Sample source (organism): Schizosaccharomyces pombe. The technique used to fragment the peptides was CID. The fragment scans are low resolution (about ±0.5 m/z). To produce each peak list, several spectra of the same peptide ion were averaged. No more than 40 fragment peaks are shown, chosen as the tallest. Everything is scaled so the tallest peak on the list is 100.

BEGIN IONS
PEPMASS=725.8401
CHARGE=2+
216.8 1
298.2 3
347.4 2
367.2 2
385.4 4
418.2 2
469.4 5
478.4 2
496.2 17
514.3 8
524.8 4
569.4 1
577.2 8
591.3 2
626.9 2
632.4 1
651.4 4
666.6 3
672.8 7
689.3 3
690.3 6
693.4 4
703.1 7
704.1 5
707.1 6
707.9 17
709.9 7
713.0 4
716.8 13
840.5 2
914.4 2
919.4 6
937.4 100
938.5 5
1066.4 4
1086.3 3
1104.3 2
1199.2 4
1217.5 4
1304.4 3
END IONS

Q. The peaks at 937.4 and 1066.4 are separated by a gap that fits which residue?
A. The gap is 129.0, which matches glutamate (E), residue mass 129.0.

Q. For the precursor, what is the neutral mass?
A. The calculation (m/z − 1.00728) × 2 returns 1449.666 Da.

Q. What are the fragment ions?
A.
- 418.2: y4
- 937.4: y9
- 469.4: y9++
- 1066.4: y10 +E
- 577.2: y11++ +S
- 298.2: b3 +E[Glu->pyro-Glu]SV
- 514.3: b5 +SE
- 1217.5: b12
- 1304.4: b13 +S
- 919.4: y9-H2O
- 524.8: y10-H2O++
- 367.2: b4-H2O
- 496.2: b5-H2O
- 914.4: b9-H2O
- 1086.3: b11-H2O
- 716.8: precursor-H2O++
- 938.5: y9 13C

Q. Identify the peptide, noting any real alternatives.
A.
1. E[Glu->pyro-Glu]SVSEPSSM[Oxidation]TALSK (secure, 99%)

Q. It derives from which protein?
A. Elongation factor 2 (eft201, O14460), residues 565 to 578.

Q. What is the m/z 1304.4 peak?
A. m/z: 1304.4 | Ion: b13 | Description: the first 13 residues (ESVSEPSSMTALS), charge 1+